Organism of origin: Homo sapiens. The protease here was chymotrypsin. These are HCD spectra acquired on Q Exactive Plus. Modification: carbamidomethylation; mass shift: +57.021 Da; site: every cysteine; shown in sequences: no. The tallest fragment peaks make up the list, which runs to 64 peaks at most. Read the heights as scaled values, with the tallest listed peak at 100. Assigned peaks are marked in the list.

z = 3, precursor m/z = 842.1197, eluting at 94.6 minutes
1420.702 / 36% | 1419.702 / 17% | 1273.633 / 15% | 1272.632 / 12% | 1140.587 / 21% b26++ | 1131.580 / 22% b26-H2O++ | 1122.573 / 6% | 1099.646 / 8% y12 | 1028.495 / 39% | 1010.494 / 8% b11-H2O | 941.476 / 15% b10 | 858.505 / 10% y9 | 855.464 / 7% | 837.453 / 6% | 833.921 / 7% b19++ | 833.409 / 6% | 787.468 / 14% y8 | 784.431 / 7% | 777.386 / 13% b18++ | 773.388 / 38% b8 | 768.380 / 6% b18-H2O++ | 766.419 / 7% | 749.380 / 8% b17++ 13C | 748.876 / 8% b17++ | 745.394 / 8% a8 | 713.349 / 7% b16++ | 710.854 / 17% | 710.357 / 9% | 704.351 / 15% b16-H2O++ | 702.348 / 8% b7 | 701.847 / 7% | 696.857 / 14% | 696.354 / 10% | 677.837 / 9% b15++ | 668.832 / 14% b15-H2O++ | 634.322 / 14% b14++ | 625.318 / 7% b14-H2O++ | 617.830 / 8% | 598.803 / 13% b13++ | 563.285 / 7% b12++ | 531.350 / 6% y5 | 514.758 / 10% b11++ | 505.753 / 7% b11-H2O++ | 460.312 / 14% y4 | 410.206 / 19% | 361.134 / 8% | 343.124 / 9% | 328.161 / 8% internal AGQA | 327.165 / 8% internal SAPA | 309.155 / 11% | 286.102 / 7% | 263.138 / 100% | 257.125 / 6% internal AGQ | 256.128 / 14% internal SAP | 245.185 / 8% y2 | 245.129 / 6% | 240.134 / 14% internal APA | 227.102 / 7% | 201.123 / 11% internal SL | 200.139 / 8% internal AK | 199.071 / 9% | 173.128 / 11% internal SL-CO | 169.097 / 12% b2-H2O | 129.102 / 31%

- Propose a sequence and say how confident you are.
  1. SVGRQSSAPASPAASAAGLAGQAAKSLL [0.99]

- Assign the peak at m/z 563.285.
  m/z: 563.285 | Ion: b12++ | Description: the first 12 residues (SVGRQSSAPASP), charge 2+